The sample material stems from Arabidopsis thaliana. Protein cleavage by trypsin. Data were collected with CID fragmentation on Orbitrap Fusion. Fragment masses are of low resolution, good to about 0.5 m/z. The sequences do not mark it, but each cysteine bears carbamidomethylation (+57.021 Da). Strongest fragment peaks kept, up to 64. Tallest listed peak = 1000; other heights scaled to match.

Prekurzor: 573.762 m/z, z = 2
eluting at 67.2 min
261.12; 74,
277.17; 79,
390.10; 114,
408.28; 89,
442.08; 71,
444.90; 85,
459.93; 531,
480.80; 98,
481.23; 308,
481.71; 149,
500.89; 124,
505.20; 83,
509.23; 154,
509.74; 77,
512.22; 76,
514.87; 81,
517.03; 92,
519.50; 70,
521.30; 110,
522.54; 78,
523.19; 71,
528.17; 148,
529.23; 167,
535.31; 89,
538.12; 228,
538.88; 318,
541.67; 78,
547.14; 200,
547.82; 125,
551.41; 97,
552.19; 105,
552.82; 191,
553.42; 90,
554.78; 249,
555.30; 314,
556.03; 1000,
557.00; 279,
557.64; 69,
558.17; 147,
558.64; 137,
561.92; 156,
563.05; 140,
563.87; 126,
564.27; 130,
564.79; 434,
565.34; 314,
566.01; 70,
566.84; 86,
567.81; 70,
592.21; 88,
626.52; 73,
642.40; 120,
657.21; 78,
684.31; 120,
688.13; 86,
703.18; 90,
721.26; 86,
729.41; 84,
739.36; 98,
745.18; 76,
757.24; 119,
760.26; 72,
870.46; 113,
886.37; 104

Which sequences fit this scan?
[Acetyl]-SM[Oxidation]LDSFFNK (almost certain, 99%)

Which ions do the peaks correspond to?
precursor-H2O++ = 564.79, y4+ = 555.30, y8++ = 509.23, y5+ = 642.40, y6+ = 757.24, b3+ = 390.10, y7+ = 870.46, b7+ = 886.37, b6+ or y6-H2O+ = 739.36, y3+ = 408.28, b5+ = 592.21, b6-H2O+ = 721.26, b4+ = 505.20, b2+ = 277.17, y2+ = 261.12

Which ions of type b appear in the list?
b2, b3, b4, b5 and b7.

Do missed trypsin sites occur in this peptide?
No.

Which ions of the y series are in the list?
y2, y3, y4, y5, y6, y7 and y8.

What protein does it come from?
Regulator of Vps4 activity in the MVB pathway protein (ISTL1, F4HUX0), residues 2 to 10; it is shared, with other genes numbering 4.